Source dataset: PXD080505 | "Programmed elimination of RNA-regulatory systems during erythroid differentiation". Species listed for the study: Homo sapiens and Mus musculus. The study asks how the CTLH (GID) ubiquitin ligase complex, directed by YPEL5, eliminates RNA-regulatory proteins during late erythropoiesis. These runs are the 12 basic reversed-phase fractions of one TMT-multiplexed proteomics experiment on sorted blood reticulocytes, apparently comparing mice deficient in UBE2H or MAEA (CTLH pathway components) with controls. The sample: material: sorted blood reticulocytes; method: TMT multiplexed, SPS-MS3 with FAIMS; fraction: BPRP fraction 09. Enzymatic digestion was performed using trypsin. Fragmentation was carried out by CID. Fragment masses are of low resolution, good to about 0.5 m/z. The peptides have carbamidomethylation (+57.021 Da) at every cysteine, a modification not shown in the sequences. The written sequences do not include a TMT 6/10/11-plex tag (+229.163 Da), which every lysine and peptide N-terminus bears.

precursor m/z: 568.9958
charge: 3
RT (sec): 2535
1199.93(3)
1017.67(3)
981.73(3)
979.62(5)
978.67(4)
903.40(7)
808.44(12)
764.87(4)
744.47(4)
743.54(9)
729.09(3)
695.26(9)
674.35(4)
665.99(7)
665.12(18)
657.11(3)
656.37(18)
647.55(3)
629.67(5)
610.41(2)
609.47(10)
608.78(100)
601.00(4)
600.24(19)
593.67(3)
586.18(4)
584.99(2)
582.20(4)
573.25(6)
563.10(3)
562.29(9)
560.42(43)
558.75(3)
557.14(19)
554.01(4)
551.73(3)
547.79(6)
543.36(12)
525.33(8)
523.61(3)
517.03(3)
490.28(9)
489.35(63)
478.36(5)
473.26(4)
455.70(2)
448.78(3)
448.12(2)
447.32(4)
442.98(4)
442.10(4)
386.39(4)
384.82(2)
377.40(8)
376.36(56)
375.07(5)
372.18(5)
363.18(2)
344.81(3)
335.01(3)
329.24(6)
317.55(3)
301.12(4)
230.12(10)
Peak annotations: y1+ (376.36), y2+ (489.35), y3+ (560.42), b3+ (543.36), b4+ (656.37), b5+ (743.54), b6+ (903.40), b7+ (1017.67), b9++ (608.78), y7++ or b3-H2O+ (525.33), b9-H2O++ or b9-NH3++ (600.24), y10-H2O++ or b10++ (665.12), y1+ isotope (377.40), y2+ isotope (490.28), b5+ isotope (744.47)
Shortlist: {"EAILSCNQALK": "very high"}
Calculated monoisotopic mass: 1703.9646 Da; Error: +0.6 ppm; Bond coverage: 8 of 10; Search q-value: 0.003; Protein: Superkiller complex protein 3 (Skic3, F8VPK0); Protein positions: 324-334; Taxon: Mus musculus; Residues whose order the peaks leave open: E1-I3